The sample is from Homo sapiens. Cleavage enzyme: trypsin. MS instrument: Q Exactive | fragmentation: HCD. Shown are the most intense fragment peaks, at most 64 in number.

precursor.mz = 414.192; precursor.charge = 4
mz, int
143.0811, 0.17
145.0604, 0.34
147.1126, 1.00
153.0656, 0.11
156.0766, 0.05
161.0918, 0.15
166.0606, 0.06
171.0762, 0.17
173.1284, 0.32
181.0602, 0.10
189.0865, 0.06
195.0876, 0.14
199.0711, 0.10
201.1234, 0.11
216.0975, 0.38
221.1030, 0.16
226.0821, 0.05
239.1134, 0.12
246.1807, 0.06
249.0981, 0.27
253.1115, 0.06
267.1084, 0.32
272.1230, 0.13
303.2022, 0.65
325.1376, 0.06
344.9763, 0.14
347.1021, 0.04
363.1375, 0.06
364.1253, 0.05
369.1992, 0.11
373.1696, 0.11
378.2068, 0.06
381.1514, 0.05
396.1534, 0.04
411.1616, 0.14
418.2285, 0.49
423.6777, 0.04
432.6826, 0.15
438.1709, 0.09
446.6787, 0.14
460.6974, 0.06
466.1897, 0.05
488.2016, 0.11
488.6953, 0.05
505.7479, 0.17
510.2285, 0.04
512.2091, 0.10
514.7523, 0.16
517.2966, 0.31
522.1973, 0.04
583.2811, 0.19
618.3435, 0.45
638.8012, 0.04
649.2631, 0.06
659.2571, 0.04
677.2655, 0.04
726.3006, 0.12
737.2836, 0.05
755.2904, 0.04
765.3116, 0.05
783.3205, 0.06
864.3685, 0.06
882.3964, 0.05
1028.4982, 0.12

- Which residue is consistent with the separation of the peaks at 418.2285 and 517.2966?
  The match is valine (V): gap 99.0681, residue mass 99.0684.

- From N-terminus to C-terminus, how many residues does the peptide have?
  Number of residues: 16.

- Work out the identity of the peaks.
  y1 (147.11); y2 (246.18); y3 (303.20); y4 (418.23); y5 (517.30); y6 (618.34); y7²⁺ (378.21); y10 (1028.50); y10²⁺ (514.75); y11²⁺ (583.28); b2 (145.06); y7-H2O²⁺ (369.20); y10-H2O²⁺ (505.75); y12-H2O²⁺ (638.80); int(ST-CO) (161.09); int(ST-H2O) (171.08); int(TV-CO) (173.13); int(ST) (189.09); int(HG) (195.09); int(TV) (201.12); int(TN) (216.10); int(HT-H2O) (221.10); int(HT) (239.11); int(EH-H2O) (249.10); int(EH) (267.11); int(VDG) (272.12); int(NEH-H2O) (363.14); int(TVDG) (373.17); int(NEH) (381.15); int(EHGS) (411.16); int(NEHG) (438.17)

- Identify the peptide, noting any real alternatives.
  GSTNEHGSEHTVDGVK
Probability correct: 99%

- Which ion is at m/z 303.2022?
  The peak at m/z 303.2022 belongs to y3, i.e. the last 3 residues (GVK), charge 1+.